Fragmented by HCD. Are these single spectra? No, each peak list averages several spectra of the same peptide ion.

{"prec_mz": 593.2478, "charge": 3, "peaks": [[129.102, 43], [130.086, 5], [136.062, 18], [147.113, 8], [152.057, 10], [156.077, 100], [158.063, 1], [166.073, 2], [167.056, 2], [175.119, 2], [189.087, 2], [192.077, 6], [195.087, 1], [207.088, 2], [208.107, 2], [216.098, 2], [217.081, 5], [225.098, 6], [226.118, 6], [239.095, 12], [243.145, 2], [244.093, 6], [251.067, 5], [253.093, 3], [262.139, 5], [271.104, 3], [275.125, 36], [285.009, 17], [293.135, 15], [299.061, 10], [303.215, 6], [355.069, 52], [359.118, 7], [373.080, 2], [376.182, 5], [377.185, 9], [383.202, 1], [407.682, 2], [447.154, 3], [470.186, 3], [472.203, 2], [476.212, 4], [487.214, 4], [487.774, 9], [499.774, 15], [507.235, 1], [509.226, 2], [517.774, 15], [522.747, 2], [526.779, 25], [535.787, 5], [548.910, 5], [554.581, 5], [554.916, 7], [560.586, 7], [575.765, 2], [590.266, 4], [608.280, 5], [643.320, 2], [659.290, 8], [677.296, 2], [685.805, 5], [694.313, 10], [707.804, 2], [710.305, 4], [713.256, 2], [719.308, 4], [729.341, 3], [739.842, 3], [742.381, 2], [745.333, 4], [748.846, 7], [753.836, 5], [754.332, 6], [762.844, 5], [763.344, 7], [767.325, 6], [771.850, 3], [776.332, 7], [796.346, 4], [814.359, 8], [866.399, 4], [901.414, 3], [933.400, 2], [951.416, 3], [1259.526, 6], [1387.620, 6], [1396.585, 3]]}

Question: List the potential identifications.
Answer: KNEDIEHS(+79.97)HTVDHH
Chance of being right: 0.98
Other contenders: none

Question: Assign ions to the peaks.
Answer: y1 at 156.077 | y2-H2O at 275.125 | y2 at 293.135 | b12-H3PO4++ at 694.313 | y7-H3PO4 at 814.359 | y13-H3PO4++ at 776.332 | p-H3PO4+++ at 560.586 | b13-H3PO4++ iso1 at 763.344 | int NED at 359.118 | b2-NH3 at 226.118 | b12-H3PO4 at 1387.620 | b13-H3PO4++ at 762.844 | y5 at 608.280 | y12-H3PO4++ at 719.308 | y6 at 745.333 | b4 at 487.214 | y8-H3PO4++ at 476.212 | b7 at 866.399 | y5-H2O at 590.266 | y8-H3PO4 at 951.416 | b6 at 729.341 | b4-NH3 at 470.186 | y7-H3PO4++ at 407.682 | b2 at 243.145 | int NEDI at 472.203 | y4 at 507.235

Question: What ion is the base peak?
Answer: The ion y1 gives the peak at m/z 156.077; it corresponds to the last residue (H), charge 1+.

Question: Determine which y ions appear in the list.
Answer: y1, y2, y4, y5 and y6.

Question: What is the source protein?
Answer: Multidrug efflux pump subunit AcrB (acrB, P31224), residues 1036 to 1049.